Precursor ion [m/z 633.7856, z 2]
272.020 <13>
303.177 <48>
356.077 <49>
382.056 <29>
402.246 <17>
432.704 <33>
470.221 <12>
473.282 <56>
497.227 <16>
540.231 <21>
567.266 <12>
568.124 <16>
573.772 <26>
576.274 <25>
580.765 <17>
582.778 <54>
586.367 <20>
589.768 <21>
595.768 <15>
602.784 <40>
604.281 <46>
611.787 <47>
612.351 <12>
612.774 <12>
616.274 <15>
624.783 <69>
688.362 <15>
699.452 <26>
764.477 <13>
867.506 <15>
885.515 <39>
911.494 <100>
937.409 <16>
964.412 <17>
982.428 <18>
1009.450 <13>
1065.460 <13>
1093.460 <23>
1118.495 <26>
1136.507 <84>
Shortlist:
#1 DVNGELIAVQR and an iron(III) ion in place of three protons (+52.911 Da), position not fixed by the fragments - fairly high
Taxon: Homo sapiens | Precursor neutral mass: 1265.557 Da
Peak assignments:
p-H2O^2+	624.783
y4	473.282
y2	303.177
y8	885.515
b3	382.056
y6	699.452
y5	586.367
y3	402.246
b5	568.124
y8-H2O	867.506

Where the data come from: In terms of species, the sample is from Homo sapiens. The sample: material: purified recombinant MRN complex with ATM and DNA; strain: Expi293F (expression host); treatment: BS3 crosslinking with 80 bp dsDNA, ATP and ATM; extract: in-gel trypsin digest. Digestion protease: trypsin. What were the spectra measured on? Orbitrap Exploris 480. These are deconvoluted peaks, so an ion of higher charge, the precursor included, can appear at its 1+ m/z.